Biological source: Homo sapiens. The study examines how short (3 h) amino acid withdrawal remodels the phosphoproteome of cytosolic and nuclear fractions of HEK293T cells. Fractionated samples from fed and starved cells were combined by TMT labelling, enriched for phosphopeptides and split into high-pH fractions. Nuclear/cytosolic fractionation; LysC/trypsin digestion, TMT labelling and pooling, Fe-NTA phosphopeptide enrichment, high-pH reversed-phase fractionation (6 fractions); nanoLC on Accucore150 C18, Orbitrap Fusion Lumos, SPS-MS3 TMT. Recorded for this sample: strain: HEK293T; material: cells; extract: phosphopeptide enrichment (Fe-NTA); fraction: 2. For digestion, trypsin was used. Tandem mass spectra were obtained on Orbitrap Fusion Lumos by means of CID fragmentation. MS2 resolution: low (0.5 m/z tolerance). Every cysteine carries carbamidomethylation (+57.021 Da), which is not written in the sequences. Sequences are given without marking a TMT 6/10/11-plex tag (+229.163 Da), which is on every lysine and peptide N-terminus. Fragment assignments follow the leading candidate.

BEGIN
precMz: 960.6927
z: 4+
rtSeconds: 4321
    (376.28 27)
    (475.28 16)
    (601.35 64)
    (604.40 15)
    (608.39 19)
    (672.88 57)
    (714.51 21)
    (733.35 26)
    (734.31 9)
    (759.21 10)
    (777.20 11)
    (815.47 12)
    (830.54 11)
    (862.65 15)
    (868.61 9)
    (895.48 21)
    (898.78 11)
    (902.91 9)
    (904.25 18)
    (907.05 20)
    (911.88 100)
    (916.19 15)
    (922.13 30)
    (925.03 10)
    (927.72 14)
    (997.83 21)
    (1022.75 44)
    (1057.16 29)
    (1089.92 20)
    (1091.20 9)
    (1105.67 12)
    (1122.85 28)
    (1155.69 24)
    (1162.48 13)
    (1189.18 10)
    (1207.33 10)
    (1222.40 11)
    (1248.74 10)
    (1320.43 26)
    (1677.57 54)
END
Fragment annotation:
- 376.28: y1 +K
- 475.28: y2 +V
- 604.40: y3 +E
- 733.35: y4 +E
- 815.47: y13++
- 1248.74: y21++
- 608.39: b8++
- 672.88: b9++ +E
- 1022.75: b16++
- 1057.16: b17-H3PO4++
- 1105.67: b18-H3PO4++
- 734.31: y4 13C
First choice: FRENPDQVEPEDGSDVS(ph)PGPNSEDSIEEVK [80%]; alternatively FRENPDQVEPEDGS(ph)DVSPGPNSEDSIEEVK [10%]
Too few site-determining ions to place the modification firmly.
Protein match: Isoform 3 of Ligand-dependent corepressor (LCOR, Q96JN0-3)
Taxon: Homo sapiens
Neutral mass: 3838.742 Da